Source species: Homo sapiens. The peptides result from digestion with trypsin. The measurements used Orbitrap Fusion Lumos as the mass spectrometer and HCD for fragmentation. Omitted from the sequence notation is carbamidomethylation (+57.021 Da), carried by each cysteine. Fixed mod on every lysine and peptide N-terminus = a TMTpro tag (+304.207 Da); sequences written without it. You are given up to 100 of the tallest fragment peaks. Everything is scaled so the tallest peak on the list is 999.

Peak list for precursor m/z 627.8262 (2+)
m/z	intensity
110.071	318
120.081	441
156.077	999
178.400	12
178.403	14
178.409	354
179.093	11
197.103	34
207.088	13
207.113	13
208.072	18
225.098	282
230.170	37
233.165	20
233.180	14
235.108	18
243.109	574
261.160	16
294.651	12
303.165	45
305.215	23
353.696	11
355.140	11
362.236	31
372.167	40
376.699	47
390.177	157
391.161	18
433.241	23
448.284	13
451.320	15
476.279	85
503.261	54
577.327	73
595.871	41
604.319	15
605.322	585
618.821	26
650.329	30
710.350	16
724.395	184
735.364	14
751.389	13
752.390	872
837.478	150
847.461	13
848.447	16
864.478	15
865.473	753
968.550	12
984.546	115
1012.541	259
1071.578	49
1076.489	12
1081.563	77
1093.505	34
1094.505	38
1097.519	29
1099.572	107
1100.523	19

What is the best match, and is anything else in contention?
GNEFLFSH
Posterior probability: 0.99
Alternatives: -

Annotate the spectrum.
y1 156.077 | b4 752.390 | b5 865.473 | b3 605.322 | y2 243.109 | imm. F 120.081 | imm. H 110.071 | y2-H2O 225.098 | b6 1012.541 | a4 724.395 | y3 390.177 | a5 837.478 | a6 984.546 | b7 1099.572 | b2 476.279 | b7-H2O 1081.563 | a3 577.327 | y4 503.261 | a7 1071.578 | y3-H2O 372.167 | b1 362.236 | y5 650.329 | p-H2O++ 618.821 | whole tag 305.215 | internal-FL-CO 233.165 | internal-FS 235.108 | internal-NEF 391.161 | b5-NH3 848.447 | internal-FL 261.160 | b4-NH3 735.364 | b5-H2O 847.461 | internal-FS-CO 207.113 | a2 448.284

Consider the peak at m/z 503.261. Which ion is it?
The peak at m/z 503.261 is the ion y4, which here means the last 4 residues (LFSH), charge 1+.

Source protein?
Isoamyl acetate-hydrolyzing esterase 1 homolog (IAH1, Q2TAA2), residues 204 to 211.

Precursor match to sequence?
Using the theoretical m/z of 627.8255, one obtains an error of +1.1 ppm.